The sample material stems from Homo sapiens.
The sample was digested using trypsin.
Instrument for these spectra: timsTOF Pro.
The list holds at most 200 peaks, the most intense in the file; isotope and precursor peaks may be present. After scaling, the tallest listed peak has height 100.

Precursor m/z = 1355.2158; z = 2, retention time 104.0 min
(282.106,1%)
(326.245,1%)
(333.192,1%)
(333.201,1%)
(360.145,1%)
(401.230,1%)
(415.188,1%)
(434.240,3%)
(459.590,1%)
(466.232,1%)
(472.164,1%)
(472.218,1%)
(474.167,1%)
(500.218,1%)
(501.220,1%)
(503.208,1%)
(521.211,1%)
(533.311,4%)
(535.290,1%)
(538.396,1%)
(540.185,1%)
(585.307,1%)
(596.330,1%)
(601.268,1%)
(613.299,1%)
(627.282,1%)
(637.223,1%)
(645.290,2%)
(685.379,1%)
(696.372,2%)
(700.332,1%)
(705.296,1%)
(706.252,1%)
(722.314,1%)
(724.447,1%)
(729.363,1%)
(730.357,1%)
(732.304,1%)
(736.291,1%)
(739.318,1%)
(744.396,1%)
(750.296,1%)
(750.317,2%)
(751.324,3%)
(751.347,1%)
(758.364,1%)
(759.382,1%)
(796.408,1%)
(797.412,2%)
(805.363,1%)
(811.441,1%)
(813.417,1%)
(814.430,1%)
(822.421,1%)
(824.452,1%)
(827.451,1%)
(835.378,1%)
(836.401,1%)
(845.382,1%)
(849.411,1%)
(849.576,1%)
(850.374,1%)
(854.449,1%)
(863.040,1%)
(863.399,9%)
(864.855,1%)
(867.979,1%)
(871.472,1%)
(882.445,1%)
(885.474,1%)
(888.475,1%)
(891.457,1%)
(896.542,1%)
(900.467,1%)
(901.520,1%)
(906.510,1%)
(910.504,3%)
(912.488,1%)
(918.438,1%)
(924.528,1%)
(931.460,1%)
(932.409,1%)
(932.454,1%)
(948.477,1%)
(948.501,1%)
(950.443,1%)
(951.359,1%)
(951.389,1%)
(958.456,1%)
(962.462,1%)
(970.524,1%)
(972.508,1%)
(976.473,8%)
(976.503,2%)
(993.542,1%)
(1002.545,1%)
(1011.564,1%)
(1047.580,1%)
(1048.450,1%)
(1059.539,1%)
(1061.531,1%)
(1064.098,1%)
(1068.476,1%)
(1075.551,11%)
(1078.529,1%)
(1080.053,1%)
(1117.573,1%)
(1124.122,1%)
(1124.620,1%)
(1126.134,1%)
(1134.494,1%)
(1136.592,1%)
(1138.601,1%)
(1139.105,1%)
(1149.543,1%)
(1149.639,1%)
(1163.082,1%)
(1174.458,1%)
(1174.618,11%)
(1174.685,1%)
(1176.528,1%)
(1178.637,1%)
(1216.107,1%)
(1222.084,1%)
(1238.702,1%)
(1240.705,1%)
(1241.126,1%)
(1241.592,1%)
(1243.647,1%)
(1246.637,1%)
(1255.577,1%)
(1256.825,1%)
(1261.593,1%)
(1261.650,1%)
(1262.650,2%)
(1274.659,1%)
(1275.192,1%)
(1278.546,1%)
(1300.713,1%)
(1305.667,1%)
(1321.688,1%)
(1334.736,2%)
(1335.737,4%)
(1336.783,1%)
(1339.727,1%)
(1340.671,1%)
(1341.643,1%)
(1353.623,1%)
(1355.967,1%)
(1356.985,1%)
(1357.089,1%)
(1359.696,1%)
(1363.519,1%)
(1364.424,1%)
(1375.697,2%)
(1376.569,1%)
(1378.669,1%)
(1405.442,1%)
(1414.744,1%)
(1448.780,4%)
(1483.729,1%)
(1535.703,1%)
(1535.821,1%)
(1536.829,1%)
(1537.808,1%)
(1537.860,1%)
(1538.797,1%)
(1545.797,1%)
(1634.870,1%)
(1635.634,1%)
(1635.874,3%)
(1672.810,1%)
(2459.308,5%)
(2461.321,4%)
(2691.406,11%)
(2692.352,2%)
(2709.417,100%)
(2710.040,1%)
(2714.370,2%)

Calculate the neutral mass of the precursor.
Neutral mass: 2708.417 Da; formula: (m/z − 1.00728) × 2.

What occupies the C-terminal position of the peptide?
The residue is lysine (K).

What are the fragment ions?
333.192 [y2] | 434.240 [y3] | 533.311 [y4] | 696.372 [y5] | 797.412 [y6] | 910.504 [y7] | 1334.736 [y11] | 1448.780 [y12] | 1535.821 [y13] | 1634.870 [y14] | 1124.122 [y19++] | 2459.308 [y21] | 637.223 [b5] | 750.317 [b6] | 863.399 [b7] | 976.473 [b8] | 1075.551 [b9] | 1174.618 [b10] | 1261.650 [b11] | 1375.697 [b12] | 732.304 [b6-H2O] | 845.382 [b7-H2O] | 1243.647 [b11-H2O] | 722.314 [a6] | 2709.417 [precursor] | 326.245 [int IIV] | 474.167 [int SPDC(pam)] | 500.218 [int PDC(pam)I] | 613.299 [int PDC(pam)II] | 1124.620 [y19++ isotope] | 1635.874 [y14 isotope]

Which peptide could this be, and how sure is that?
YSPDC(pam)IIIVVSNPVDILTYVTWK
Match probability: 99%

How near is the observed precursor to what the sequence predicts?
A theoretical m/z of 1355.2140 puts the error at +1.3 ppm.